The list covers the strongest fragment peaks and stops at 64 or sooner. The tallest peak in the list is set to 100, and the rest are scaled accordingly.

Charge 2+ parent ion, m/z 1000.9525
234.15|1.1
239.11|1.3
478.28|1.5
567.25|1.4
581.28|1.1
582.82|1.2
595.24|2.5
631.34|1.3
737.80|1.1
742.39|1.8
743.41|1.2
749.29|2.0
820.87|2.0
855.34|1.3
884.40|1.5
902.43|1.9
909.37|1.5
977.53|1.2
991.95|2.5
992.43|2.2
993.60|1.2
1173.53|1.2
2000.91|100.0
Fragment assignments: 234.15 y2 +SK, 977.53 y9, 595.24 b5, 909.37 b9, 884.40 b17^2+, 991.95 p-H2O^2+, 992.43 p-NH3^2+
Rank 1: AEQHEGGEADHVAGHIESK, probability 0.60

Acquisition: The specimen is from Caulobacter vibrioides NA1000. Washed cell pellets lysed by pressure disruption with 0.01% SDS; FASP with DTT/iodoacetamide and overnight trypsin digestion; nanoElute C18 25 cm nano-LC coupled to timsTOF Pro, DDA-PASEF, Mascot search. The sample: strain: NA1000; material: whole cells. Protease: trypsin. Instrument of acquisition: timsTOF Pro.